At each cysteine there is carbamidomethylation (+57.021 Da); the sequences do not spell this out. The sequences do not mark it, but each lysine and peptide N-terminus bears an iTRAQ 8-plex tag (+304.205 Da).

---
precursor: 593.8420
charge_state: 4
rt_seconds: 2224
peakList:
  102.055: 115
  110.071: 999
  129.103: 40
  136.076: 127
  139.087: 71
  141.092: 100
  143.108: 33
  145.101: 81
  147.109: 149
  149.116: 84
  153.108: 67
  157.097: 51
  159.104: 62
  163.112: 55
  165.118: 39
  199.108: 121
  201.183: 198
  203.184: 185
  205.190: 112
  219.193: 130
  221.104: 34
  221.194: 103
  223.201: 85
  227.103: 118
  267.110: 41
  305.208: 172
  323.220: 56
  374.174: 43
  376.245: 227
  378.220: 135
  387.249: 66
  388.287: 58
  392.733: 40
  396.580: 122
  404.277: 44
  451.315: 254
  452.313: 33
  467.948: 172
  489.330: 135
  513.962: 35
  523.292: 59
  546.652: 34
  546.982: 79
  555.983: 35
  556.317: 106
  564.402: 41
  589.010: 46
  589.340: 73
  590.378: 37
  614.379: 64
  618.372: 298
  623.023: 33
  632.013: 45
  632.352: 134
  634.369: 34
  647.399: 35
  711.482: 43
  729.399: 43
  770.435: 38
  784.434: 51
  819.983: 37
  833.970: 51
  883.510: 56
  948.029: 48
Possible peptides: {"ALEHKVDLEDYK": "99%"}
Formula: C86[13C]21H174N25[15N]3O31 | Mass error: -5.3 ppm | Cleavages seen: 9 of 11 | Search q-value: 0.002 | Observed mass: 2371.339 Da | Order taken from the database: V6-D7, L8-E9
Annotation: 102.055 (immonium E), 110.071 (immonium H), 136.076 (immonium Y), 305.208 (tag ion), 376.245 (b1), 378.220 (b4^2), 396.580 (b5^3), 451.315 (y1), 467.948 (b7^3), 489.330 (b2), 589.340 (precursor-18^4), 590.378 (a3), 614.379 (y2), 618.372 (b3), 647.399 (internal KVD), 729.399 (y3)

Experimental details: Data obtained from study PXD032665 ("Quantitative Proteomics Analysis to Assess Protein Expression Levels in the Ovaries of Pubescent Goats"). The sample analysed here came from Capra hircus. Protease: trypsin. Acquisition was done on Q Exactive HF.